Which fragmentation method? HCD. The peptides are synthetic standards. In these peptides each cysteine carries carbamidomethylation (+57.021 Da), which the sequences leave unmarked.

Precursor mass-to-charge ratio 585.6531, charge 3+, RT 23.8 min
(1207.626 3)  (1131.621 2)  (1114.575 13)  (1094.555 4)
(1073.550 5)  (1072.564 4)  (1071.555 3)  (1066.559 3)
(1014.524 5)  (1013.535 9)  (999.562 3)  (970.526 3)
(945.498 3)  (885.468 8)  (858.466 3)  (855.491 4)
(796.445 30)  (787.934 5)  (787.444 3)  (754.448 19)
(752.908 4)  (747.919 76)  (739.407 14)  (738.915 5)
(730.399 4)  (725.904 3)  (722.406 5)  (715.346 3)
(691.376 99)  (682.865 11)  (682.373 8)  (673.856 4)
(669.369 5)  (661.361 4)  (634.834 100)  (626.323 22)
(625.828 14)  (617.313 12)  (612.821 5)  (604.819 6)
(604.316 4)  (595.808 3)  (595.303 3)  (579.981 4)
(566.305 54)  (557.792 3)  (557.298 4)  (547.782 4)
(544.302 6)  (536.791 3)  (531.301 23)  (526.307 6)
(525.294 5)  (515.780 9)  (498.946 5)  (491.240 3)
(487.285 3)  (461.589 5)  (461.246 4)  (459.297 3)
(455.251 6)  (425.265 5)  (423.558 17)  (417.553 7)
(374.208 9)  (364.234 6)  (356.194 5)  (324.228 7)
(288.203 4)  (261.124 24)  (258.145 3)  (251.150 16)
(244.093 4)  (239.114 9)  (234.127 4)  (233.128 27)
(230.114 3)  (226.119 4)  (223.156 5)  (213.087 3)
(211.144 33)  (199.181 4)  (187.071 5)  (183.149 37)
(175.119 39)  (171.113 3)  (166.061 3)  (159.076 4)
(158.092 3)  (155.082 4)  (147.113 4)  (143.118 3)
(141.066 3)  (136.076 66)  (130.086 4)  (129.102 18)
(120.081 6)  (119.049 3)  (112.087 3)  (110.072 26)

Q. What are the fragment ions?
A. 175.119 (y1 +R); 288.203 (y2 +I); 425.265 (y3 +H); 526.307 (y4 +T); 515.780 (y8 2+); 566.305 (y9 2+ +T); 634.834 (y10 2+ +H); 691.376 (y11 2+ +L); 747.919 (y12 2+ +L); 498.946 (y12 3+); 796.445 (y13 2+ +P); 531.301 (y13 3+); 261.124 (b2 +YP); 374.208 (b3 +L); 1073.550 (b9); 158.092 (y1-NH3); 722.406 (y6-NH3); 885.468 (y7-NH3); 1013.535 (y8-NH3); 1114.575 (y9-NH3); 557.298 (y9-H2O 2+); 557.792 (y9-NH3 2+); 625.828 (y10-H2O 2+); 626.323 (y10-NH3 2+); 682.373 (y11-H2O 2+); 682.865 (y11-NH3 2+); 738.915 (y12-H2O 2+); 739.407 (y12-NH3 2+); 787.444 (y13-H2O 2+); 787.934 (y13-NH3 2+); 356.194 (b3-H2O); 233.128 (a2); 579.981 (p-NH3 3+); 183.149 (PL-CO internal); 211.144 (PL internal); 223.156 (LH-CO internal); 230.114 (TQ internal); 239.114 (HT internal); 251.150 (LH internal); 324.228 (PLL internal); 364.234 (LLH internal); 110.072 (immonium H); 112.087 (immonium R-NH3); 136.076 (immonium Y)

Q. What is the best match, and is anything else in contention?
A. YPLLHTQYGRTHIR
Conf.: 0.99